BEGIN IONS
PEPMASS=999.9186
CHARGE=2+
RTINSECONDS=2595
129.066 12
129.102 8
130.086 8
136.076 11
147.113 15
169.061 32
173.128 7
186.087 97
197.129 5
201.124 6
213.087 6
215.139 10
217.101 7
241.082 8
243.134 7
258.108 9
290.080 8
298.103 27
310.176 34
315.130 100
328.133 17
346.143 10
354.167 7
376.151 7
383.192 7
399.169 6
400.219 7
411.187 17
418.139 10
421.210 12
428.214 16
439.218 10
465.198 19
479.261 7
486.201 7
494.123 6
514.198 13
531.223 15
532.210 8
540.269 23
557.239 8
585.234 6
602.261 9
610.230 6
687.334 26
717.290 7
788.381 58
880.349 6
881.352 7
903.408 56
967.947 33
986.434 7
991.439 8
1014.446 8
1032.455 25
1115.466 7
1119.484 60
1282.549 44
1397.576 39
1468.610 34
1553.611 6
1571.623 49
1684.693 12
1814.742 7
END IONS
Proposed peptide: QELC(+57.02)ADYSEN(+0.98)TFTEYK, probability 99%
Modifications: carbamidomethylation on C4 and deamidation on N10 | Formula: C86H123N19O34S | Calculated monoisotopic mass: 1997.8201 Da | Mass error: +1.3 ppm | Backbone bonds with an ion: 13 of 15 | From protein: Vitamin D-binding protein (GC, P02774) | Residues: 404-419 | Species: Homo sapiens | Residues whose order the peaks leave open: Q1-E2, L3-C4
Labelled peaks:
- y1-H2O, 129.102
- y1-NH3, 130.086
- Imm-Y, 136.076
- y1, 147.113
- int(EL-CO), 215.139
- b2-NH3, 241.082
- int(EL), 243.134
- b2, 258.108
- y2, 310.176
- b3-NH3, 354.167
- y3-H2O, 421.210
- y3, 439.218
- int(N(+0.98)TFT), 465.198
- b4-NH3, 514.198
- b4, 531.223
- y4, 540.269
- b5-NH3, 585.234
- b5, 602.261
- y5, 687.334
- b6, 717.290
- y6, 788.381
- b7, 880.349
- y7, 903.408
- y8-H2O, 1014.446
- y8, 1032.455
- y9, 1119.484
- y10, 1282.549
- y11, 1397.576
- y12, 1468.610

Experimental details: Source organism: Homo sapiens. The data were collected using HCD fragmentation.